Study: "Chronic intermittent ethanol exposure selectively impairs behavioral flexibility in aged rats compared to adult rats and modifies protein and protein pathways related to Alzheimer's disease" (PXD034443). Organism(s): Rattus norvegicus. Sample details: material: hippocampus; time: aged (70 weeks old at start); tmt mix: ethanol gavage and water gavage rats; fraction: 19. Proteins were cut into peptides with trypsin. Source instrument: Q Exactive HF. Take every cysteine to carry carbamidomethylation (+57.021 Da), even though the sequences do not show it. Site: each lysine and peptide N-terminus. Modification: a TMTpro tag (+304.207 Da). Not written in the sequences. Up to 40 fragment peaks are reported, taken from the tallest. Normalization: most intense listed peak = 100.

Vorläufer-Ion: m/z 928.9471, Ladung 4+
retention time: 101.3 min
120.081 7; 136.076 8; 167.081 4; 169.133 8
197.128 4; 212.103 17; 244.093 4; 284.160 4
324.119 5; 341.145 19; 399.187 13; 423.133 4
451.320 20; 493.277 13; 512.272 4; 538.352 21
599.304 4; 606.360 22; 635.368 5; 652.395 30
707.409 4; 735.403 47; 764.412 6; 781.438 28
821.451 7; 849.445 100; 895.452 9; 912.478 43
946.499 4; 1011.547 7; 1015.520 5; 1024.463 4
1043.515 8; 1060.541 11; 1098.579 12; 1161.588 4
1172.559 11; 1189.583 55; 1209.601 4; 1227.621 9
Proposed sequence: GMLENPNEPVSDLSYFDCIESVMENSK - confident, 99%
Calculated monoisotopic mass: 3711.7603 Da
Precursor mass error: -0.3 ppm
Share of listed intensity explained: 97%
Cleavages seen: 15 of 26
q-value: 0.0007
Neutral mass: 3711.759 Da
Order not shown by the fragments: G1-M2, P9-I19
Fragment matches:
451.320 y1
538.352 y2
652.395 y3
781.438 y4
912.478 y5
1011.547 y6
1098.579 y7
1227.621 y8
493.277 b2
606.360 b3
735.403 b4
849.445 b5
946.499 b6
1060.541 b7
1189.583 b8
635.368 y3-NH3
764.412 y4-NH3
895.452 y5-NH3
1209.601 y8-H2O
1043.515 b7-NH3
1172.559 b8-NH3
707.409 a4
821.451 a5
1161.588 a8
169.133 internal PV-CO
197.128 internal PV
212.103 internal NP
244.093 internal EN
284.160 internal PVS
341.145 internal ENP
399.187 internal PVSD
423.133 internal FDC
512.272 internal PVSDL
599.304 internal PVSDLS
120.081 Imm-F
136.076 Imm-Y